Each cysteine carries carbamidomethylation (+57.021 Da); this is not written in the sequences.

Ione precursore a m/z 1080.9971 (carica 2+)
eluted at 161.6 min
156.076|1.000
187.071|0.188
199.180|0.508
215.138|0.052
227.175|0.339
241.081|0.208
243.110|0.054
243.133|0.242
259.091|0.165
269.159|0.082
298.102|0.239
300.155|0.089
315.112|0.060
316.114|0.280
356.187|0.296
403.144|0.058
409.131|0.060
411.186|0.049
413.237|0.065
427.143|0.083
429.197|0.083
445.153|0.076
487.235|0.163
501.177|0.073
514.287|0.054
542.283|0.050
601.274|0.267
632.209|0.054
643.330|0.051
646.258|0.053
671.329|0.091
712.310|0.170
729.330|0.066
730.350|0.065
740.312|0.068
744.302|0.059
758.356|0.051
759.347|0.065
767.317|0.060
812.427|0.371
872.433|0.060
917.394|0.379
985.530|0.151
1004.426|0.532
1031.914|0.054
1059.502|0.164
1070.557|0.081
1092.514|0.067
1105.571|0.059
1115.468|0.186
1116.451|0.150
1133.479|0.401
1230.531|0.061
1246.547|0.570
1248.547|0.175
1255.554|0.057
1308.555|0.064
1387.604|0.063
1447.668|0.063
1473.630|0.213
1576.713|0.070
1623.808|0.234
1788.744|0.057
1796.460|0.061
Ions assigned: y1+ 156.076 | y2+ 269.159 | y3+ 356.187 | y4+ 487.235 | y5+ 601.274 | y6+ 729.330 | y8+ 917.394 | y9+ 1004.426 | y10+ 1133.479 | y11+ 1246.547 | b2+ 227.175 | b4+ 413.237 | b5+ 542.283 | b6+ 671.329 | b7+ 758.356 | y6-NH3+ 712.310 | y10-H2O+ 1115.468 | y10-NH3+ 1116.451 | y13-NH3+ 1473.630 | a2+ 199.180 | a5+ 514.287 | a6+ 643.330 | int EG 187.071 | int LE-CO 215.138 | int EE-H2O 241.081 | int QN 243.110 | int LE 243.133 | int EE 259.091 | int EGE-H2O 298.102 | int LEG 300.155 | int EGE 316.114 | int GEES 403.144 | int LEGE 429.197 | int EGEE 445.153
Suggested sequence: LLEGEESR[+0.9840]LESGMQNMSIH - confident
Formula: C88H145N25O34S2 | Precursor mass error: -1.4 ppm | Species: Homo sapiens | Residues whose order the peaks leave open: E3-G4, G12-M13

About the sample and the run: This sample is of Homo sapiens origin. Recorded for this sample: material: colon mucosa biopsy (sigmoid); clinical group: ulcerative colitis (non-inflamed tissue); method: nanoLC C18, Q Exactive Plus, positive DDA, label-free. These are HCD spectra.